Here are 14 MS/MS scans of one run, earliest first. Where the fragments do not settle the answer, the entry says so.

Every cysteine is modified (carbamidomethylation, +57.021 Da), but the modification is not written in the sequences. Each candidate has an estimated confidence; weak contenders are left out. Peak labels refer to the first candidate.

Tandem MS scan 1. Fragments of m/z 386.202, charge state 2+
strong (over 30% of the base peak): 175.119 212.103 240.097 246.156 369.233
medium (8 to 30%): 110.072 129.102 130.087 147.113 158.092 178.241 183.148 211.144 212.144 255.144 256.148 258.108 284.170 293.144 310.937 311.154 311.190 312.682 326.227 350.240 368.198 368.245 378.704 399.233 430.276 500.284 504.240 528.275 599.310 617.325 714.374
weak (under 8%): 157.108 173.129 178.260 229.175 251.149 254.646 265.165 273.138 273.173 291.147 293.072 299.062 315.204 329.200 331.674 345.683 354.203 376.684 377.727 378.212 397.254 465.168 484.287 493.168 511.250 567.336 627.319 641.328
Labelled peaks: y1 +R (175.119), y2 +A (246.156), y4 +AL (430.276), y5 +H (567.336), y5(2+) (284.170), y6(2+) +G (312.682), y1-H2O (157.108), y1-NH3 (158.092), prec-CH4SO(2+) (354.203), Imm-H (110.072)
Best match: M[Oxidation]GHALAR
Estimated confidence: 80%

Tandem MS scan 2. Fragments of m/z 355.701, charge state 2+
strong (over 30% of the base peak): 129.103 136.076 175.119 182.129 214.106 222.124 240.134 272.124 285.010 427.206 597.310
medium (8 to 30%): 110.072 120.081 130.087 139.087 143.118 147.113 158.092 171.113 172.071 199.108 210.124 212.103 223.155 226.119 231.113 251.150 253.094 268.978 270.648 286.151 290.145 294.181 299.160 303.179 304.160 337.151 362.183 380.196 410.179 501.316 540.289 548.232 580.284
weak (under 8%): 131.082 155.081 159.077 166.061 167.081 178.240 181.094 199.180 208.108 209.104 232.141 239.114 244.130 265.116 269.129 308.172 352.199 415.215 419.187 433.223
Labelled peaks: nothing assigned
Best match: not identified

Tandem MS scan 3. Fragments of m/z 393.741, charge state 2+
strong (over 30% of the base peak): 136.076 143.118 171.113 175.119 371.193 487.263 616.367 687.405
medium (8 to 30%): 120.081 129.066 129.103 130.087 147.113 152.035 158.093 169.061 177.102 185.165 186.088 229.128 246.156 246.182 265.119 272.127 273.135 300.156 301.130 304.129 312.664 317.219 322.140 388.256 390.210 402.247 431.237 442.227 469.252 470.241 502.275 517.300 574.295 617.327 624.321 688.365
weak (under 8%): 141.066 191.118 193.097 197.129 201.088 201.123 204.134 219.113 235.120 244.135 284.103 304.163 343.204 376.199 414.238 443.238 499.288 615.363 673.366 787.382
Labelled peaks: y1 +K (147.113), y2 +V (246.182), y3 +A (317.219), y4 +A (388.256), y5 +E (517.300), y6 +V (616.367), y7 +A (687.405), b2 +VA (171.113), y1-H2O (129.103), y1-NH3 (130.087), y5-H2O (499.288), a2 (143.118), int EAA (272.127), int AVE (300.156), int AVEA (371.193)
Best match: VAVEAAVK
Estimated confidence: 99%
Calculated monoisotopic mass: 785.4647 Da
Further peaks fit a co-eluting peptide: GQGFYHPTNR (3+), giving y1 (175.119), b2 (186.088), y3 (390.210), y4 (487.263), y5 (624.321), y6 (787.382)

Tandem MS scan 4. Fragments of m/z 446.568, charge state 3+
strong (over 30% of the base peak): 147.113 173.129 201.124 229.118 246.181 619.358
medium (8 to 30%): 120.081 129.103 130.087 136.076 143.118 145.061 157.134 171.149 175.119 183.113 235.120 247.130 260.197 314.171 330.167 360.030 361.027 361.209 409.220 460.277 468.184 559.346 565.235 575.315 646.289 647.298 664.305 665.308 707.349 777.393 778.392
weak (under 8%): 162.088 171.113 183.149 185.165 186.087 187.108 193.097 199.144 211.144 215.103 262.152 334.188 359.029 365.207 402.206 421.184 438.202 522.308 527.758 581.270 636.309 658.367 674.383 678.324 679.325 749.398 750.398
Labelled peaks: y1 +K (147.113), y2 +L (260.197), y6 (658.367), y10(2+) (527.758), b2 +VA (171.113), y1-H2O (129.103), y1-NH3 (130.087), a2 (143.118), Imm-F (120.081)
Best match: VALGSDHGGFHLK
Estimated confidence: 75%

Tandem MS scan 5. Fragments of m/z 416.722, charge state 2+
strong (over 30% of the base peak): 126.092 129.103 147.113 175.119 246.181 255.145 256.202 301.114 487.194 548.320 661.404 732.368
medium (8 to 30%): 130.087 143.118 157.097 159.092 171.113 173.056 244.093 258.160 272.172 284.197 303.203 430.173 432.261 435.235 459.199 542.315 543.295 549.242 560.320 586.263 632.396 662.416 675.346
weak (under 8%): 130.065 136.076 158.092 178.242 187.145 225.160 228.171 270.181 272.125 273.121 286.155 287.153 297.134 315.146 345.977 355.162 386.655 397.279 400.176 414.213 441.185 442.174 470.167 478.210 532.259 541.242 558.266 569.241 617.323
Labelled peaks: y1 +R (175.119), y4 +GMD (478.210), y5 +A (549.242), b2 +GL (171.113), b3 +I (284.197), b6 +AGM (543.295), y1-NH3 (158.092), y2-NH3 (273.121), a2 (143.118), a3 (256.202)
Best match: GLIAGMDR
Estimated confidence: 75%

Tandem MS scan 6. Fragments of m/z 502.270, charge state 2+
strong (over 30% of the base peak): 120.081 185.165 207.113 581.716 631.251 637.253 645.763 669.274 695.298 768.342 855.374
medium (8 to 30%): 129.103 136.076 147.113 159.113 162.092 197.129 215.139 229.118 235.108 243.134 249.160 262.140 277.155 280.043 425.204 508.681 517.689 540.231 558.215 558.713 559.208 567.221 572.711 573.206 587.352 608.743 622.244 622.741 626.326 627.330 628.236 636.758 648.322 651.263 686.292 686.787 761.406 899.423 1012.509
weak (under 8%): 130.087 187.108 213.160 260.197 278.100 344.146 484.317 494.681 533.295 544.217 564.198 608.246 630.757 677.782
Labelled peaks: y1 +K (147.113), y5 (533.295), y6 +D (648.322), y7 +I (761.406), b2 +EI (243.134), y1-H2O (129.103), y1-NH3 (130.087), a2 (215.139)
Best match: EIIDLEGSK
Estimated confidence: 75%

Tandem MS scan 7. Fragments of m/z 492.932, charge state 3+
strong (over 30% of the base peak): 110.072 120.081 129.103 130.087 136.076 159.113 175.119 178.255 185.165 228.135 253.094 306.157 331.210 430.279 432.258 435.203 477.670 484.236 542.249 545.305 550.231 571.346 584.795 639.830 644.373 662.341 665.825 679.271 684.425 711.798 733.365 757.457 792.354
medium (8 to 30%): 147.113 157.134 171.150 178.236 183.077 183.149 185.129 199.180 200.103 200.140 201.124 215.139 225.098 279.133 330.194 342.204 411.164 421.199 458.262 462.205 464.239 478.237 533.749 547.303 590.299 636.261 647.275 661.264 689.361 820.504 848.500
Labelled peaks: nothing assigned
Best match: unassigned
Part of the spectrum fits: TKDLLLLEDEMR (3+), giving y1 (175.119), y2 (306.157), y3 (435.203), b4 (458.262), y4 (550.231), b5 (571.346), y5 (679.271), b6 (684.425), y6 (792.354)

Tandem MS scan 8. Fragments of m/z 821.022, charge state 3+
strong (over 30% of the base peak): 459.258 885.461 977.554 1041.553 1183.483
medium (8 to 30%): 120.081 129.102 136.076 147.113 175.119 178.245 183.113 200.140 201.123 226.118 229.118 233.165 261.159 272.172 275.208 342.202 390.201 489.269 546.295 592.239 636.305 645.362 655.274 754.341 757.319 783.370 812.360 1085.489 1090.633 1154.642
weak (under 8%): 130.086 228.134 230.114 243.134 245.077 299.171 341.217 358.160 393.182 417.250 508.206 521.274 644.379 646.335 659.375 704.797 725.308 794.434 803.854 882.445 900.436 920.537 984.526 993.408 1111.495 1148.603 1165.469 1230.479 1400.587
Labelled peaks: nothing assigned
Best match: unknown
Part of the spectrum fits: FLEVIGVPAAPQM[Oxidation]VR (2+), giving y1 (175.119), b2 (261.159), b3 (390.201), b4 (489.269), y5 (646.335), b6 (659.375), y8 (885.461), y9 (984.526), y10 (1041.553), y11 (1154.642)

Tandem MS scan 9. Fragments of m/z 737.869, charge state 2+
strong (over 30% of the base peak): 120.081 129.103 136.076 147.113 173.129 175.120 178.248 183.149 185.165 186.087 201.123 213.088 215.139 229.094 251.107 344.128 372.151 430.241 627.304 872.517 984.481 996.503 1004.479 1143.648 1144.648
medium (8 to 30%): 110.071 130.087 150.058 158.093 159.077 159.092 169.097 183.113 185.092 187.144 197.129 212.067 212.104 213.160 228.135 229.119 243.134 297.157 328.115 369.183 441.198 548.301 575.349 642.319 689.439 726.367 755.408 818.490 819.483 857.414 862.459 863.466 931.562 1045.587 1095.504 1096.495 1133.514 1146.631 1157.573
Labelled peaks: nothing assigned
Best match: no reliable match

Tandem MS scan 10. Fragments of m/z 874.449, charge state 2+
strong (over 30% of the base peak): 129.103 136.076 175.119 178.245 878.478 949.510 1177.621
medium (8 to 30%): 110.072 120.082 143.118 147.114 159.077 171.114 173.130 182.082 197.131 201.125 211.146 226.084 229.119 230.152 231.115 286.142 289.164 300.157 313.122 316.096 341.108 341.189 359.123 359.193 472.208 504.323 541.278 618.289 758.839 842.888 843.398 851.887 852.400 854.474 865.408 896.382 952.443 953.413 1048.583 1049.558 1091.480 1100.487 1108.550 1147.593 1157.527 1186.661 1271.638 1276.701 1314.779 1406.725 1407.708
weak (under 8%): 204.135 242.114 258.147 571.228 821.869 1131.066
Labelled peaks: y1 +R (175.119), y8 (878.478), y9 +A (949.510), y10 +V (1048.583), y11 +E (1177.621), y12 +V (1276.701), b3 +END (359.123), b4 +L (472.208), b2-H2O (226.084), b3-H2O (341.108), b8-H2O (852.400), int EVA (300.157), Imm-F (120.082)
Best match: ENDLVEVAPIFSSTAR
Estimated confidence: 90%
Calculated monoisotopic mass: 1746.8788 Da

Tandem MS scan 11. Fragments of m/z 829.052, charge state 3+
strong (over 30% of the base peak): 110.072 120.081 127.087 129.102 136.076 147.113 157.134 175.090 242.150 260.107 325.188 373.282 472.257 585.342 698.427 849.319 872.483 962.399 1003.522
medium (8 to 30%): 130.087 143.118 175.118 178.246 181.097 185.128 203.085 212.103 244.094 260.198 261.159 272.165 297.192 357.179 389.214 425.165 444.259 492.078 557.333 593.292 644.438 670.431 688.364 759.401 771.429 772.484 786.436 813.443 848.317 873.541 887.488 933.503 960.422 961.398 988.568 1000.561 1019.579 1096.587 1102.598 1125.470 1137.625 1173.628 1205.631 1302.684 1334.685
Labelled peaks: nothing assigned
Best match: not identified

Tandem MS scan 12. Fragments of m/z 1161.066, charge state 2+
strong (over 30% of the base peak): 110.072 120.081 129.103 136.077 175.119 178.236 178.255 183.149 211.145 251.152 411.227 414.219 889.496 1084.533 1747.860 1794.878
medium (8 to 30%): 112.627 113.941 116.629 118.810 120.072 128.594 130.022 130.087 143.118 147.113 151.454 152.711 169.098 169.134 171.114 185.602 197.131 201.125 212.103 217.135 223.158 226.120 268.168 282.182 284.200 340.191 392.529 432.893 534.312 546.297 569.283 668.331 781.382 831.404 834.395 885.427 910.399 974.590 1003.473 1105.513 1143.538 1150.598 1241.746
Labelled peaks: y1 +K (147.113), y6 (668.331), y7 +Y (831.404), y10 +GPV (1084.533), y16 (1747.860), b2 +AP (169.098), b3 +I (282.182), b4 +E (411.227), y1-H2O (129.103), y1-NH3 (130.087), int PIE (340.191), Imm-F (120.081), Imm-Y (136.077)
Best match: APIEYPFSQGFGPVYYADATK
Estimated confidence: 85%
Calculated monoisotopic mass: 2320.1052 Da

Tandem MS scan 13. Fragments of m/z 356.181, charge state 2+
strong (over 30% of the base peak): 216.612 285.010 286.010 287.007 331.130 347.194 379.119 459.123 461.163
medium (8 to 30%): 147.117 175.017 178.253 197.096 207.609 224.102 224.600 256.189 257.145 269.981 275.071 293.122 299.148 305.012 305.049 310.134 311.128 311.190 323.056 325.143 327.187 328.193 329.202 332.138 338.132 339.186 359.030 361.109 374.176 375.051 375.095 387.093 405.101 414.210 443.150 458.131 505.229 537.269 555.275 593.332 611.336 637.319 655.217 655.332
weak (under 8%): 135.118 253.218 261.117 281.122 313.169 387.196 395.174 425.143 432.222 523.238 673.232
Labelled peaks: nothing assigned
Best match: no peptide assigned

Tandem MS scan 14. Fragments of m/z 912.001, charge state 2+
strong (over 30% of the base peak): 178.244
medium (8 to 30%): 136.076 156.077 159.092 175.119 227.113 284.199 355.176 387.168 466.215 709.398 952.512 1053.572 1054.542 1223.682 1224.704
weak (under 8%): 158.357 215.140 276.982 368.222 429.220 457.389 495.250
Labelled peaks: nothing assigned
Best match: unknown

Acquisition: Derived from Moorella thermoacetica ATCC 39073. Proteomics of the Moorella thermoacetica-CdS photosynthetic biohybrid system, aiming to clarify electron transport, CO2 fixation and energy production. Conditions of this sample: strain: ATCC 39073. The protein sample was treated with trypsin for digestion. How were the spectra acquired? On Orbitrap Fusion Lumos, using HCD.